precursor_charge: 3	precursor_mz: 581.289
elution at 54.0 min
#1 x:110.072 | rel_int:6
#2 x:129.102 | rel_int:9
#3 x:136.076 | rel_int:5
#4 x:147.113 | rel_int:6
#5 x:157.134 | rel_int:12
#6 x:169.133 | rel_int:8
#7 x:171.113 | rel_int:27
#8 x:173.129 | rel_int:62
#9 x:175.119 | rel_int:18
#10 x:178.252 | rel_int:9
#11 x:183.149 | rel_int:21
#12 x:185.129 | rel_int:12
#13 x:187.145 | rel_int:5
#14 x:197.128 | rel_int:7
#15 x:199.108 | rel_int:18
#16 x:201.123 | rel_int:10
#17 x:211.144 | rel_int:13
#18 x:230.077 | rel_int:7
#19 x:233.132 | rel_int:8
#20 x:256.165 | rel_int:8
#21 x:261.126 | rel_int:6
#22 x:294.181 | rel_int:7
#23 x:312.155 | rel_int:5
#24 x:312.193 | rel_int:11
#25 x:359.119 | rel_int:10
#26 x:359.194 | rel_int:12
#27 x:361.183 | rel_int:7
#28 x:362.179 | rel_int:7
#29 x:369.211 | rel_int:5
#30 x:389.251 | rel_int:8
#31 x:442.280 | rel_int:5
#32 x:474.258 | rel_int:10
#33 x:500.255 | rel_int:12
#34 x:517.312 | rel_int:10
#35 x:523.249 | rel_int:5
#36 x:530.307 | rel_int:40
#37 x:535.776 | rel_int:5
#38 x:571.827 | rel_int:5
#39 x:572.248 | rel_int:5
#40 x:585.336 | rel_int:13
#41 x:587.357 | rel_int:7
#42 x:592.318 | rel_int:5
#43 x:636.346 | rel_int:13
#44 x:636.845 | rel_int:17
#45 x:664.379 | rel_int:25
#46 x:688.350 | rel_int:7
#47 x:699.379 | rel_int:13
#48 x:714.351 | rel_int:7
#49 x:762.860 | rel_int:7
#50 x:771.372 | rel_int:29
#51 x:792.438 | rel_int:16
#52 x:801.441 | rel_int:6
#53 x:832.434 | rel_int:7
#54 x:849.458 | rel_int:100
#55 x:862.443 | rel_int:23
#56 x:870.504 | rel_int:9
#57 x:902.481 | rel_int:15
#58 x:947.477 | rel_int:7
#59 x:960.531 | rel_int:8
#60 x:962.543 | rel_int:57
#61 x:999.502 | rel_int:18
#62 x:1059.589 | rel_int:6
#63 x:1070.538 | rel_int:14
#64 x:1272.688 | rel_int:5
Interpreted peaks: [(110.072, "immonium H"), (136.076, "immonium Y"), (173.129, "a2"), (175.119, "y1"), (201.123, "b2"), (359.119, "internal NDE"), (500.255, "y8++"), (535.776, "y9++"), (585.336, "y5"), (592.318, "y10++"), (699.379, "y6"), (714.351, "y12++"), (762.860, "y13-NH3++"), (771.372, "y13++"), (862.443, "y7"), (999.502, "y8"), (1070.538, "y9")]
Putative IDs:
1. TVNDELAHYNPELAR	confident
Chemical formula: C75H116N22O26
Calculated mass: 1740.8431 Da
Bond coverage: 9 of 14
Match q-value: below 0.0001
Measured neutral mass: 1740.845 Da
Residues whose order the peaks leave open: T1-V2, D4-E5, P11-A14
Apparently also in the isolation window: TPLGQFQTIR [z=2] - b2 199.108, b3 312.193, b4 369.211, y3 389.251, y4 517.312, y5 664.379, y6 792.438, y7 849.458, y8 962.543, y9 1059.589

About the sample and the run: The analysed material came from Moorella thermoacetica ATCC 39073. Experimental condition: strain: ATCC 39073. Proteins were subjected to digestion with trypsin. Setup: Orbitrap Fusion Lumos, HCD.